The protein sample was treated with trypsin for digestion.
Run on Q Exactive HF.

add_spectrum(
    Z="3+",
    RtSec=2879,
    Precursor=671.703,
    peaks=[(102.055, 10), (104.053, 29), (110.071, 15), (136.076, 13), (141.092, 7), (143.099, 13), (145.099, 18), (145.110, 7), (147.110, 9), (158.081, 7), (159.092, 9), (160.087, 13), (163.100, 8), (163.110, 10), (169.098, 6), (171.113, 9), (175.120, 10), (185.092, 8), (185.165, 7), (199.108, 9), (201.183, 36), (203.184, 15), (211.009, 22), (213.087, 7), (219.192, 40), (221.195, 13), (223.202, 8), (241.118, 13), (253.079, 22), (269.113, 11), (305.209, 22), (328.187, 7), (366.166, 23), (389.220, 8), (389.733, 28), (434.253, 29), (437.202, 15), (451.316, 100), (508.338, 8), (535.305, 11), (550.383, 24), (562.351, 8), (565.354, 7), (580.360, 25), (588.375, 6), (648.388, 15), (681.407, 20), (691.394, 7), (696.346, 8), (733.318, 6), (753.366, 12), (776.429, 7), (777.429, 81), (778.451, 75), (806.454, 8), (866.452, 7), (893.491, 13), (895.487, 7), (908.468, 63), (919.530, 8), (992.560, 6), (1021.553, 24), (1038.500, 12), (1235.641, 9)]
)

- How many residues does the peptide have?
  A total of 12 residues.

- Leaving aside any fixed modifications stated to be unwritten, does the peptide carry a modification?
  Yes, it bears an iTRAQ 8-plex tag on the N-terminus and an iTRAQ 8-plex tag on K12.

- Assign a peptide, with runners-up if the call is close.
  [iTRAQ8plex]-ETLEMLVDPTEK[iTRAQ8plex] (confidence 99%)

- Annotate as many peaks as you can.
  {"y1": 451.316, "b4": 777.429, "y4": 778.451, "b5": 908.468, "M immonium": 104.053, "b1": 434.253, "y4^2": 389.733, "y2": 580.360, "b6": 1021.553, "y3": 681.407, "b3": 648.388, "y5": 893.491, "b2": 535.305, "E immonium": 102.055, "int(PT-CO)": 171.113, "b8": 1235.641, "int(PT)": 199.108, "y2-H2O": 562.351, "int(DP-CO)": 185.092, "int(LVD)": 328.187, "int(DP)": 213.087, "y6": 992.560}

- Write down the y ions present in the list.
  y1, y2, y3, y4, y5 and y6.